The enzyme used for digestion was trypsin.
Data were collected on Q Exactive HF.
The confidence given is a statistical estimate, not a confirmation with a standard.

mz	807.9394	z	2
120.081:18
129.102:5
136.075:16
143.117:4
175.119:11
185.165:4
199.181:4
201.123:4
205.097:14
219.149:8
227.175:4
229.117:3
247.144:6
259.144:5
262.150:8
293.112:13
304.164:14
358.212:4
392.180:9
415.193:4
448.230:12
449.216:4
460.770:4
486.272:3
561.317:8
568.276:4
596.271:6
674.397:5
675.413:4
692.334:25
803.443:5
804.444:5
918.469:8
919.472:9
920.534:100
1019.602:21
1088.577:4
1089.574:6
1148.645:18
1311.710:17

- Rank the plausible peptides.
  FGVYEVPQFILFR
Match confidence: 99%
Alternatives: -

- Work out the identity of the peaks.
  920.534	y7+
1019.602	y8+
120.081	immonium F
1148.645	y9+
1311.710	y10+
136.075	immonium Y
304.164	b3+
205.097	b2+
293.112	int YE
175.119	y1+
392.180	int VYE
596.271	b5+
449.216	b4-H2O+
568.276	a5+
460.770	y7++
227.175	int IL
199.181	int IL-CO
201.123	int EV-CO
486.272	int PQFI
229.117	int EV
Another precursor seems to contribute: FVFEGMEESGSEGLDELLWSR (3+), giving b2+ 247.144, y2+ 262.150, y3+ 448.230, y4+ 561.317, y5+ 674.397, y6+ 803.443, y7+ 918.469, y9+ 1088.577